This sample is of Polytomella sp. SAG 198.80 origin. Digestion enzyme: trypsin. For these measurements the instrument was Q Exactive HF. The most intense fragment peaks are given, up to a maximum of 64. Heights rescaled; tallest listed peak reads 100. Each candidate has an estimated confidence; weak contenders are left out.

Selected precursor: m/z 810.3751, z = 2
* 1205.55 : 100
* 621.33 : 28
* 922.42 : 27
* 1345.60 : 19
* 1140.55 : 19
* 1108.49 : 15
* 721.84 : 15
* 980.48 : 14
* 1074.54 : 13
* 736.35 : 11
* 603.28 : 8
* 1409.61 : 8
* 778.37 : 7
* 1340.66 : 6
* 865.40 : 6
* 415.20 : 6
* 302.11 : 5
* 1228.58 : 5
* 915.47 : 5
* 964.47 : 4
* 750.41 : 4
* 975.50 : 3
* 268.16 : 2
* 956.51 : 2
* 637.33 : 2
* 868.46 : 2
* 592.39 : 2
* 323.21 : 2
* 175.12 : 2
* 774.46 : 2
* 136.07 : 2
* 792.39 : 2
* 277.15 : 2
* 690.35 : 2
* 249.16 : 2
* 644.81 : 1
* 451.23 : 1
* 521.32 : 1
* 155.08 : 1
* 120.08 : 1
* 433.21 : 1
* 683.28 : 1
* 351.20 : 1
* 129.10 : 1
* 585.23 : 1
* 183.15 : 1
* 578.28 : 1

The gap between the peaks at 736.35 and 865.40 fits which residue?
The spacing of 129.05 matches glutamate (E), whose residue mass is 129.04.

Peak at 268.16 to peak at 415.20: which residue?
Subtraction gives 147.04, which matches the residue mass of methionine (M) with oxidation (147.04).

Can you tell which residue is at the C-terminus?
Residue: arginine (R).

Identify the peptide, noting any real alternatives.
LPGM[+15.9949]PWGEN[+0.9840]GLFER (confidence 99%)

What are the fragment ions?
m/z 120.08: imm(F)
m/z 155.08: int. PG
m/z 175.12: y1
m/z 183.15: a2
m/z 268.16: b3
m/z 302.11: int. PGM[+15.9949]
m/z 351.20: b4-CH4SO
m/z 415.20: b4
m/z 433.21: y7^2+
m/z 451.23: y3
m/z 585.23: int. PWGEN[+0.9840]
m/z 603.28: y10^2+
m/z 621.33: y5
m/z 736.35: y6
m/z 778.37: p-CH4SO^2+
m/z 865.40: y7
m/z 922.42: y8
m/z 1108.49: y9
m/z 1205.55: y10
m/z 1409.61: y12

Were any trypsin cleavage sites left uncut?
Zero missed sites.